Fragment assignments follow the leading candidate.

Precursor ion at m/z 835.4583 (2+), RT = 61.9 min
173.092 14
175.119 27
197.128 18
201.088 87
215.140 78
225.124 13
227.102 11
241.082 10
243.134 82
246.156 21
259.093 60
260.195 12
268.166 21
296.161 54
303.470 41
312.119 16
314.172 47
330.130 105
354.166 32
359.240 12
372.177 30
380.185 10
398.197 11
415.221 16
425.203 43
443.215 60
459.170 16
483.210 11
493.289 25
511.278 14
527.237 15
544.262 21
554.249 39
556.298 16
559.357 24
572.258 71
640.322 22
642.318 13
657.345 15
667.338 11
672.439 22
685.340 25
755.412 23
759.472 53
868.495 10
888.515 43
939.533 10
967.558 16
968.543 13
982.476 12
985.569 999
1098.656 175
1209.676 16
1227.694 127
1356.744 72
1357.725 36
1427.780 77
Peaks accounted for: 175.12 = y1 +R; 246.16 = y2 +A; 359.24 = y3 +L; 559.36 = y5 +SL; 672.44 = y6 +L; 759.47 = y7 +S; 888.52 = y8 +E; 985.57 = y9 +P; 493.29 = y9^2; 1098.66 = y10 +L; 1227.69 = y11 +E; 1356.74 = y12 +E; 1427.78 = y13 +A; 243.13 = b2 +EL; 314.17 = b3 +A; 443.22 = b4 +E; 572.26 = b5 +E; 685.34 = b6 +L; 967.56 = y9-18; 968.54 = y9-17; 1209.68 = y11-18; 225.12 = b2-18; 296.16 = b3-18; 425.20 = b4-18; 554.25 = b5-18; 215.14 = a2; 415.22 = a4; 544.26 = a5; 657.35 = a6; 173.09 = internal AE-28; 201.09 = internal AE; 227.10 = internal PE; 241.08 = internal EE-18; 259.09 = internal EE; 312.12 = internal AEE-18; 330.13 = internal AEE; 354.17 = internal EEL-18; 372.18 = internal EEL
Best candidate: ELAEELPESLSLLAR
Conf.: 0.99
Precursor error: +5.2 ppm
Share of listed intensity explained: 89%
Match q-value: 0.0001
Precursor neutral mass: 1668.902 Da
Order not fixed by the main ion series: E1-L2, S11-L12

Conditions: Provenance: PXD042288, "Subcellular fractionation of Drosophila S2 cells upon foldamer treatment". organism=Drosophila melanogaster. Sample conditions: material: cultured cells; medium: Schneider's Drosophila medium; time: 48 h. The digest was prepared with trypsin. Setup: Q Exactive HF, HCD.